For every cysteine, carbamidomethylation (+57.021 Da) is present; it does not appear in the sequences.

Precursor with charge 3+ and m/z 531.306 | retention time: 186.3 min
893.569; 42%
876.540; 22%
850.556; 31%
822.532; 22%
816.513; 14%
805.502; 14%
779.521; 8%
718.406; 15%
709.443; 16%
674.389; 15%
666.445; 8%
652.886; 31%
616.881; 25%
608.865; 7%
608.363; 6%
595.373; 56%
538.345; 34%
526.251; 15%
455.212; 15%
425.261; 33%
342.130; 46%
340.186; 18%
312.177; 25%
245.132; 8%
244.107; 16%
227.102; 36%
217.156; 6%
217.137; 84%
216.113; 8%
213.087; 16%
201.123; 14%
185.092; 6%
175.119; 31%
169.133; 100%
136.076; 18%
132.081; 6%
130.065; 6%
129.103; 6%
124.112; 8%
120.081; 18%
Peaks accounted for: 129.103: a1, 175.119: y1, 312.177: y2, 340.186: int PEI, 342.130: int DPE, 425.261: y3, 455.212: int DPEI, 538.345: y4, 595.373: y10^2, 652.886: y11^2, 666.445: y5, 718.406: y12^2, 779.521: y6, 850.556: y7
Assignment: [+43.0058]-IMDPEIALKILHR
Reliability: 0.99
PTMs: carbamylation on the N-terminus; Calculated mass: 1590.8916 Da; Share of listed intensity explained: 39%; Protein's organism: Homo sapiens; Measured neutral mass: 1590.896 Da; Residues the ladder does not order: P4-I6

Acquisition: Sample origin: Homo sapiens. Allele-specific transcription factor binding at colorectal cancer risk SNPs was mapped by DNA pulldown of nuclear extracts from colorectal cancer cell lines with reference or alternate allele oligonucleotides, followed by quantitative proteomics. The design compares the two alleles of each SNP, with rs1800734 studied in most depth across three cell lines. Conditions of this sample: strain: LoVo. Proteolysis: trypsin. The data were collected using HCD fragmentation.